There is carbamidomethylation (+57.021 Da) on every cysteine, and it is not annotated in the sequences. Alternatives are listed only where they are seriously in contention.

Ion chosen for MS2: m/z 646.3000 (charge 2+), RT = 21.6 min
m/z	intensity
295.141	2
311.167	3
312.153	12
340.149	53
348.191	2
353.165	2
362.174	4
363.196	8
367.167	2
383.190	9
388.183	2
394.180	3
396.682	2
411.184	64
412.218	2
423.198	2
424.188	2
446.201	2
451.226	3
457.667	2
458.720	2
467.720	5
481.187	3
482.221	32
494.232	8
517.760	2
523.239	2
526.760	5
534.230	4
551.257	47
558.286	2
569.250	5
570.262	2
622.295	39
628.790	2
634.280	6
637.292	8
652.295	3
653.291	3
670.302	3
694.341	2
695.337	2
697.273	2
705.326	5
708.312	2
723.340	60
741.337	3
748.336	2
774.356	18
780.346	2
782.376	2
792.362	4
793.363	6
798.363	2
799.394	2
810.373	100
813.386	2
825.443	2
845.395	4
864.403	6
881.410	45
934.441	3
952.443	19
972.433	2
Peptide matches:
#1 [Gln->pyro-Glu]-QEVAASTAGMSTR (almost certain)
Molecular formula: C51H86N16O21S
Calculated monoisotopic mass: 1290.5874 Da
Precursor mass error: -1.5 ppm
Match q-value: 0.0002
Source protein: Tapemeasure protein (22, Q9B099)
Position in protein: 50-62
Species: Mycobacterium phage
Measured neutral mass: 1290.585 Da
Stretches of unproven order: Q1-V3, S11-R13
Fragment annotation: 312.153 = a3, 340.149 = b3, 353.165 = y7-H2O(2+), 362.174 = y7(2+), 363.196 = y3, 383.190 = a4, 396.682 = y8-H2O(2+), 411.184 = b4, 467.720 = y10-H2O(2+), 482.221 = b5, 494.232 = y4, 534.230 = y5-NH3, 551.257 = y5, 569.250 = b6, 622.295 = y6, 637.292 = p-H2O(2+), 652.295 = b7-H2O, 670.302 = b7, 705.326 = y7-H2O, 723.340 = y7, 741.337 = b8, 780.346 = b9-H2O, 792.362 = y8-H2O, 798.363 = b9, 810.373 = y8, 881.410 = y9, 934.441 = y10-H2O, 952.443 = y10

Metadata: Sample from Mycobacterium phage Bxb1. Sample details: material: purified phage particles; extract: SDS lysate, S-trap tryptic digest. For digestion, trypsin was used. Data were collected on timsTOF Pro 2.